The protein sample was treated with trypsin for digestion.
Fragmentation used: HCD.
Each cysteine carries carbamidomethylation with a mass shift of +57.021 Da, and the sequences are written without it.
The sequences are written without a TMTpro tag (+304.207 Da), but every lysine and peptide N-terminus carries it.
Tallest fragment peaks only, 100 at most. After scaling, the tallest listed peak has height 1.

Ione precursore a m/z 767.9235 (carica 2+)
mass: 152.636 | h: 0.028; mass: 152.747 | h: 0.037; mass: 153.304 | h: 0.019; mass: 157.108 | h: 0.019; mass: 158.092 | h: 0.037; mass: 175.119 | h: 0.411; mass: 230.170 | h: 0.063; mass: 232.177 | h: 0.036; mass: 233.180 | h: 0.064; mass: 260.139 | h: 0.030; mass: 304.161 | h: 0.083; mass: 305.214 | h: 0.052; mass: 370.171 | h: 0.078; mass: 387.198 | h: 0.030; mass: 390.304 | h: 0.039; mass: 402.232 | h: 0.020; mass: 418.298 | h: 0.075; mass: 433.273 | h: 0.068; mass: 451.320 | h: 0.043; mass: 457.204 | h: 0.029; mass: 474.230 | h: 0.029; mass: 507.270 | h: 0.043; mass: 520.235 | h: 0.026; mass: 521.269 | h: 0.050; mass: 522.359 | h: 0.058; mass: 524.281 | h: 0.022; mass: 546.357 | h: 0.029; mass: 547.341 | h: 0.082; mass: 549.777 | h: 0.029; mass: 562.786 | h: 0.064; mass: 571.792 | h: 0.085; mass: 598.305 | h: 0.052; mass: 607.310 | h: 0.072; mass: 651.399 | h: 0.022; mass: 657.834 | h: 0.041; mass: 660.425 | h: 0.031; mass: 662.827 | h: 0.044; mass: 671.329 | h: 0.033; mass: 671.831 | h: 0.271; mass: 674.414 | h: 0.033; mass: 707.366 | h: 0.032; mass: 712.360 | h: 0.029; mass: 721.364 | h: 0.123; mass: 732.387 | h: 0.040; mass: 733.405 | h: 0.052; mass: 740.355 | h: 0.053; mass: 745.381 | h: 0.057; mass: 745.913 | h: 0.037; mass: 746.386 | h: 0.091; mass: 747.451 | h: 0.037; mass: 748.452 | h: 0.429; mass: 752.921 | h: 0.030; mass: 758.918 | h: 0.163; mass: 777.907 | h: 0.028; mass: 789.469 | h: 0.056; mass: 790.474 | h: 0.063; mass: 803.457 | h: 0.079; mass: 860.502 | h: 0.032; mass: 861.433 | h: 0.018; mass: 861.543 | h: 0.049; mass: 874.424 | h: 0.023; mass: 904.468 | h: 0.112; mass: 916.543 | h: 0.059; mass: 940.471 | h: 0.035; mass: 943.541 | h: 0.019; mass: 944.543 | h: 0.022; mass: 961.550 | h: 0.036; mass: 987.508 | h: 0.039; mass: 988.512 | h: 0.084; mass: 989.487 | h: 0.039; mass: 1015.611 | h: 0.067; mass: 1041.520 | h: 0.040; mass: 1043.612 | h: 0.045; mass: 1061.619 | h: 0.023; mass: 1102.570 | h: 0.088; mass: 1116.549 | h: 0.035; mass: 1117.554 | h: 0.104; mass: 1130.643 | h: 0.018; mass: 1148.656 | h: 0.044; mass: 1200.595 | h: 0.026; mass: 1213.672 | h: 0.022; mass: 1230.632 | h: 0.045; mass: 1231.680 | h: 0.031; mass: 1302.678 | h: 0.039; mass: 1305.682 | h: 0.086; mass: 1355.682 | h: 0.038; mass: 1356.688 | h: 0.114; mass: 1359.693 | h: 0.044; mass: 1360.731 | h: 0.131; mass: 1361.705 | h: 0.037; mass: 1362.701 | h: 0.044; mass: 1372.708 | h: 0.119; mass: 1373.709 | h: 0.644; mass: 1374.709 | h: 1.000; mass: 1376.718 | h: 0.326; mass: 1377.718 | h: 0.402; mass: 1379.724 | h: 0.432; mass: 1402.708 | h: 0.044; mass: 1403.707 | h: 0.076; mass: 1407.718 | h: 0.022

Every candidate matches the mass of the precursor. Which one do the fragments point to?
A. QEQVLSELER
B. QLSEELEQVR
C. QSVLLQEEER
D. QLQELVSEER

Answer D: QLQELVSEER. Looking at matched b and y ions, we get 6 for A, 6 for B, 6 for C and 15 for D.

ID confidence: 99%
Fragment annotation: 157.108: y1-H2O, 158.092: y1-NH3, 175.119: y1, 304.161: y2, 305.214: tag ion, 433.273: b1, 520.235: y4, 546.357: b2, 674.414: b3, 732.387: y6, 758.918: precursor-H2O²⁺, 803.457: b4, 861.433: y7, 916.543: b5, 989.487: y8, 1015.611: b6, 1102.570: y9, 1213.672: b8-H2O, 1231.680: b8, 1360.731: b9